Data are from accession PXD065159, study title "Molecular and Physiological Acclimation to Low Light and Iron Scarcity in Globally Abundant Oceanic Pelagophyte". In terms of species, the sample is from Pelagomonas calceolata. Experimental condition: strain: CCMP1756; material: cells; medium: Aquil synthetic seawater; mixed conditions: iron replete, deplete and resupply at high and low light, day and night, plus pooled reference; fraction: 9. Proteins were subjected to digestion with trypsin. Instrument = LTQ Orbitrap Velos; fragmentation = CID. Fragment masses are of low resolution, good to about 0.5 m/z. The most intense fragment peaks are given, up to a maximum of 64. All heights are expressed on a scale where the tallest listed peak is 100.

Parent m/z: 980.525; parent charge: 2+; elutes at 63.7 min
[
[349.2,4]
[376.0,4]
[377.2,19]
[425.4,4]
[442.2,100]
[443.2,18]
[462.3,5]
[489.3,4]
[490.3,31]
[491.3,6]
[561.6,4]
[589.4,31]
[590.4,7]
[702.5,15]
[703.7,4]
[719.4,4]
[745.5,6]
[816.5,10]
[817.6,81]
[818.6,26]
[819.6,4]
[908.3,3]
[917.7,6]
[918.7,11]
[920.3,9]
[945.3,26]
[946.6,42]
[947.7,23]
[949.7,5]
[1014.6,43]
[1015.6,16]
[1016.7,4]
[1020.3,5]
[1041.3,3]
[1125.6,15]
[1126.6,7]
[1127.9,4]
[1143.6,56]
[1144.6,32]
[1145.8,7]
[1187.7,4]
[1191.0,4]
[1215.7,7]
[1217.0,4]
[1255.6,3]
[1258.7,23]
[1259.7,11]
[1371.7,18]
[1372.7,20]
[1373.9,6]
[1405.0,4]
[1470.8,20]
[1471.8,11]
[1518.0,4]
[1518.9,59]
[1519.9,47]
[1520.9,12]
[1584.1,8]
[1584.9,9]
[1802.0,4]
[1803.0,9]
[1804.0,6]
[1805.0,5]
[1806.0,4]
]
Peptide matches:
#1 (+229.16)-FIVLDEPTAGMDPVAR: secure, 99%
Modified residues: a TMT 6/10/11-plex tag on the N-terminus | Calculated mass: 1959.0338 Da | Cleavages seen: 9 of 15 | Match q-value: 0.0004 | Precursor neutral mass: 1959.035 Da | Order not fixed by the main ion series: P7-T8, G10-D12, P13-R16
Peak identities: 349.2: a1, 377.2: b1, 425.4: y4-NH3, 442.2: y4, 443.2: y4 13C, 462.3: a2, 490.3: b2, 491.3: b2 13C, 561.6: a3, 589.4: b3, 590.4: b3 13C, 702.5: b4, 703.7: b4 13C, 745.5: y7, 816.5: y8, 817.6: b5, 818.6: b5 13C, 918.7: a6, 946.6: b6, 947.7: b6 13C, 1014.6: y10, 1015.6: y10 13C, 1125.6: y11-H2O, 1143.6: y11, 1187.7: a9, 1215.7: b9, 1258.7: y12, 1259.7: y12 13C, 1371.7: y13, 1372.7: y13 13C, 1470.8: y14, 1471.8: y14 13C, 1518.9: b12, 1519.9: b12 13C